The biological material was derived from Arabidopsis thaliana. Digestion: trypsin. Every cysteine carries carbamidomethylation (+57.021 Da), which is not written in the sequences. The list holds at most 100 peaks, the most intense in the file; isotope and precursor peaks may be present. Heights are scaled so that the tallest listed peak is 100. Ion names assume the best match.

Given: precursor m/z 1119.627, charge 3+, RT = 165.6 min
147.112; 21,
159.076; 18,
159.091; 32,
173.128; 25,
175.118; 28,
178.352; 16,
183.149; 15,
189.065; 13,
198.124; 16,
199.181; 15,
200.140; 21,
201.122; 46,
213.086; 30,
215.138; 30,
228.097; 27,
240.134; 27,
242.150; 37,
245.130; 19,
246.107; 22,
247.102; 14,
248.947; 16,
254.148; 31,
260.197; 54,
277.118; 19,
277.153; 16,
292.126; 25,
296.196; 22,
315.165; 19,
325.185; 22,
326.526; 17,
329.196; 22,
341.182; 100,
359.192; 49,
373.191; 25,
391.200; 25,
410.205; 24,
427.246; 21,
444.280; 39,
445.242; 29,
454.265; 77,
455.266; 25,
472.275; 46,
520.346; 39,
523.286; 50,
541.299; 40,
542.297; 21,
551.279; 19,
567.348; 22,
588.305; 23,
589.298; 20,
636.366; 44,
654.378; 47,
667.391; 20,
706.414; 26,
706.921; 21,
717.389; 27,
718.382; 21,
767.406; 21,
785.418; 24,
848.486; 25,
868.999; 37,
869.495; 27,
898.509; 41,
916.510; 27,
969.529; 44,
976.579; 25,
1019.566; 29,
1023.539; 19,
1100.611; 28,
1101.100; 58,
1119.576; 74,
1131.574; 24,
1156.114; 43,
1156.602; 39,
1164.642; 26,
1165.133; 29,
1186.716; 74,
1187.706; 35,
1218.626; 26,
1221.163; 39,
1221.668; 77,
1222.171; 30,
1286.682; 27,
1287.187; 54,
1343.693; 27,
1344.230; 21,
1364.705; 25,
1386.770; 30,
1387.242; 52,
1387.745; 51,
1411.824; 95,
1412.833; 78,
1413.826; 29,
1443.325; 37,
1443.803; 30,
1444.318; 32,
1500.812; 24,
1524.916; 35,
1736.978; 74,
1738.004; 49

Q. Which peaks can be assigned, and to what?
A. 147.112 = y1, 260.197 = y2, 520.346 = y4, 848.486 = y7, 976.579 = y8, 1186.716 = y10, 1411.824 = y12, 706.414 = y12²⁺, 1524.916 = y13, 1736.978 = y15, 868.999 = y15²⁺, 969.529 = y17²⁺, 1100.611 = y19²⁺, 1164.642 = y20²⁺, 1221.163 = y21²⁺, 1286.682 = y22²⁺, 1386.770 = y24²⁺, 201.122 = b2, 359.192 = b4, 472.275 = b5, 916.510 = b9, 1156.114 = y20-NH3²⁺, 240.134 = b3-H2O, 341.182 = b4-H2O, 454.265 = b5-H2O, 567.348 = b6-H2O, 654.378 = b7-H2O, 898.509 = b9-H2O, 173.128 = a2, 444.280 = a5, 159.076 = internal GT, 213.086 = internal PD, 215.138 = internal TL, 228.097 = internal SGT-H2O, 242.150 = internal IQ, 245.130 = internal LM, 246.107 = internal SGT, 292.126 = internal QY, 373.191 = internal MIQ, 391.200 = internal QYV, 551.279 = internal PDLPQ, 455.266 = b5-H2O M+1, 706.921 = y12²⁺ M+1, 869.495 = y15²⁺ M+1, 1221.668 = y21²⁺ M+1, 1222.171 = y21²⁺ M+2, 1287.187 = y22²⁺ M+1, 1412.833 = y12 M+1, 1413.826 = y12 M+2

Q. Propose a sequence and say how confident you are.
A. ISGTLLSLMIQYVSNPDLPQPLKNVDFILK, 99%

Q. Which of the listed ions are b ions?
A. b2, b4, b5 and b9.

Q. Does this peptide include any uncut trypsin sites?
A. Uncut after K23; total 1.

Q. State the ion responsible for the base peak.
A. m/z 341.182 is due to b4-H2O, that is, the first 4 residues (ISGT), charge 1+ after loss of water.

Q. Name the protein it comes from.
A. (thale cress) hypothetical protein (AXX17_At5g56720, A0A178UDG0), residues 517 to 546; number of other genes with the same peptide: 1.